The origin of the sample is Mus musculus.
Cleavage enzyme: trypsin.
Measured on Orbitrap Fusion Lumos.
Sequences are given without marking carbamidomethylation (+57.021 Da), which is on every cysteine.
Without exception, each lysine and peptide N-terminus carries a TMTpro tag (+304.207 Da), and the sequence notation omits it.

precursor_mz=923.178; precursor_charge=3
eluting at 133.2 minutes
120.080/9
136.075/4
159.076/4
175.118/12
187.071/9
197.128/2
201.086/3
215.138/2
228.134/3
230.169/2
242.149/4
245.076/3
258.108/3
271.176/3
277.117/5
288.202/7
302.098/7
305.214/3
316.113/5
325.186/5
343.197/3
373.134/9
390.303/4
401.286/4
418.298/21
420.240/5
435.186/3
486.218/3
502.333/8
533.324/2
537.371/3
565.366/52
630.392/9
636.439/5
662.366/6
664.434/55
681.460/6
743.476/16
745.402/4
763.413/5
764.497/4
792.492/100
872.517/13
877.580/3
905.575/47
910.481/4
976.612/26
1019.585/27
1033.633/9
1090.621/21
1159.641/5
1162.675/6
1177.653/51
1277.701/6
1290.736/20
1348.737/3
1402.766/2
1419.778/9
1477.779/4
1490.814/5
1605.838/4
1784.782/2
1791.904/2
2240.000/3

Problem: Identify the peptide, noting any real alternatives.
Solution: LFVQLAGEDAEISAFELQTILR (prob. 99%)

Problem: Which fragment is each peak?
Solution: y1 175.12, y2 288.20, y3 401.29, y4 502.33, y5 630.39, y6 743.48, y7 872.52, y8 1019.59, y9 1090.62, y10 1177.65, y11 1290.74, y12 1419.78, y13 1490.81, y14 1605.84, y16 1791.90, b1 418.30, b2 565.37, b3 664.43, b4 792.49, b5 905.58, b6 976.61, b7 1033.63, b8 1162.68, b9 1277.70, b10 1348.74, b11 1477.78, y2-NH3 271.18, y10-H2O 1159.64, a1 390.30, a2 537.37, a3 636.44, a4 764.50, a5 877.58, internal SA 159.08, internal GE 187.07, internal TI-H2O 197.13, internal AE 201.09, internal TI 215.14, internal VQ 228.13, internal QL 242.15, internal ED 245.08, internal AGE 258.11, internal FE 277.12, internal GED 302.10, internal EDA 316.11, internal LQT-H2O 325.19, internal LQT 343.20, internal AGED 373.13, internal SAFE 435.19, Imm-F 120.08, cleaved tag 305.21